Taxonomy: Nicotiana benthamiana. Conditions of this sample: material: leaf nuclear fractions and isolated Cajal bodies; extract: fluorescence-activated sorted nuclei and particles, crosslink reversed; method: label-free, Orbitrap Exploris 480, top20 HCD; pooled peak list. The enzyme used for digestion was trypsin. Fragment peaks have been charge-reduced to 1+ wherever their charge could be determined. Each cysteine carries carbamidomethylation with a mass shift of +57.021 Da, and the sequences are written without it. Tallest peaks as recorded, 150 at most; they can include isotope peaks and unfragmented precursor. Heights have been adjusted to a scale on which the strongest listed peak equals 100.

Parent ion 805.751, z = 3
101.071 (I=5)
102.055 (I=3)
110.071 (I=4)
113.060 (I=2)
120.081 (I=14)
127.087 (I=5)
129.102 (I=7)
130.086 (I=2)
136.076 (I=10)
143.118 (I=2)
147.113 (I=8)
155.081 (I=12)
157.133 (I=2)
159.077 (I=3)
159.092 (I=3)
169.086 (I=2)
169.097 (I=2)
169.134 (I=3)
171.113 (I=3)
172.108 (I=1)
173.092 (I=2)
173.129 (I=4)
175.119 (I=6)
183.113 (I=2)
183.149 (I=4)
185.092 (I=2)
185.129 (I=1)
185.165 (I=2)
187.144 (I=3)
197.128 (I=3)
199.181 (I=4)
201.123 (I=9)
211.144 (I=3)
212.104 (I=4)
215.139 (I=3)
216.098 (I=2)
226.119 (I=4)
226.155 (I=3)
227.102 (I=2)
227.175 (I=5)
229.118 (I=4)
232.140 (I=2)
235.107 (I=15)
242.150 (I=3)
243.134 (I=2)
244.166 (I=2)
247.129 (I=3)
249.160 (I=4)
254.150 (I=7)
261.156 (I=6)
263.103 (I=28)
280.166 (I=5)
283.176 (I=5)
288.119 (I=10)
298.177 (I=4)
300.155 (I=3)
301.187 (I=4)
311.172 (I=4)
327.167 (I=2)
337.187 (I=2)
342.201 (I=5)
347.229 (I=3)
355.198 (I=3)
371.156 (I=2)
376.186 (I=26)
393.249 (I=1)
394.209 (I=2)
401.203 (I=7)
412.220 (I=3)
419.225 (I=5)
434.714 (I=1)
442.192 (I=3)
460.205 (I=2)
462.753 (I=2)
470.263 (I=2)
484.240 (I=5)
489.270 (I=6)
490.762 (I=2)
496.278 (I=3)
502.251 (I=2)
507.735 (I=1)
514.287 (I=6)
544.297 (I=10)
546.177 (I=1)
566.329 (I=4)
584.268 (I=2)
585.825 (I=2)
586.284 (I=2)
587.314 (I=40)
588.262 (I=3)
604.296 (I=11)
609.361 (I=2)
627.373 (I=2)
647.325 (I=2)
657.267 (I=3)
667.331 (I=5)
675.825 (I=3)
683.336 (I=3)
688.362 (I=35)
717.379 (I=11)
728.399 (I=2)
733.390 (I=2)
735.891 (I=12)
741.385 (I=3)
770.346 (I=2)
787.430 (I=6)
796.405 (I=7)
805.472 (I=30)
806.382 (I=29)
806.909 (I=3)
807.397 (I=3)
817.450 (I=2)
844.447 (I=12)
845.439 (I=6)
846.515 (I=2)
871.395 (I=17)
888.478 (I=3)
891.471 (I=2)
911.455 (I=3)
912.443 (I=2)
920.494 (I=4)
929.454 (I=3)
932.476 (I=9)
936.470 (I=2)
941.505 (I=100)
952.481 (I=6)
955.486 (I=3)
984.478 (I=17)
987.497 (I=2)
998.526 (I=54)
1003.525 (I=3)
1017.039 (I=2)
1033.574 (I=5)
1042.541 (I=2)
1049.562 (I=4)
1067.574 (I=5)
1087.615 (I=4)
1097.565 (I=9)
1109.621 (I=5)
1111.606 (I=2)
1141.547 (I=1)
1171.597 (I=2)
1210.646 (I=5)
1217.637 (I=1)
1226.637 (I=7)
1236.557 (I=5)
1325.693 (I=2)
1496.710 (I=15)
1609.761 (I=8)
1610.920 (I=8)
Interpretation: DFLLDLQSGTVDIGPGVTPASANK [confident, 99%]
Mods: none
Chemical formula: C106H171N27O37
Calculated monoisotopic mass: 2414.2329 Da
Matched intensity: 56%
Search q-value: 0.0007
Neutral mass: 2414.231 Da
Stretches of unproven order: D1-F2, G9-T10, P19-A20, S21-A22
Explained peaks: 941.505 is y10 | 998.526 is y11 | 587.314 is y6 | 688.362 is y7 | 263.103 is b2 | 376.186 is b3 | 235.107 is a2 | 120.081 is imm F | 844.447 is y9 | 155.081 is GP internal | 717.379 is b6 | 604.296 is b5 | 201.123 is TV internal | 932.476 is b8 | 147.113 is y1 | 129.102 is y1-H2O | 254.150 is PGV internal | 1226.637 is y13 | 489.270 is b4 | 261.156 is y2 | 787.430 is y8 | 845.439 is b7 | 101.071 is imm Q | 280.166 is VTP-H2O internal | 127.087 is GP-CO internal | 342.201 is LLD internal | 419.225 is y4 | 227.175 is LL internal | 199.181 is LL-CO internal | 212.104 is GPG internal | 173.129 is TV-CO internal | 298.177 is VTP internal | 311.172 is GPGV internal | 229.118 is LD internal | 355.198 is PGVT internal | 955.486 is y20-NH3++ | 159.077 is GT internal | 242.150 is LQ internal | 171.113 is IG internal | 143.118 is IG-CO internal | 327.167 is PASA internal | 1325.693 is y14 | 490.762 is y11-H2O++ | 130.086 is y1-NH3 | 1111.606 is y12 | 733.390 is y16-H2O++ | 586.284 is b5-H2O | 1171.597 is b11-H2O | 183.113 is TV-H2O internal | 470.263 is LDLQ internal | 817.450 is a7 | 169.097 is PA internal | 216.098 is QS internal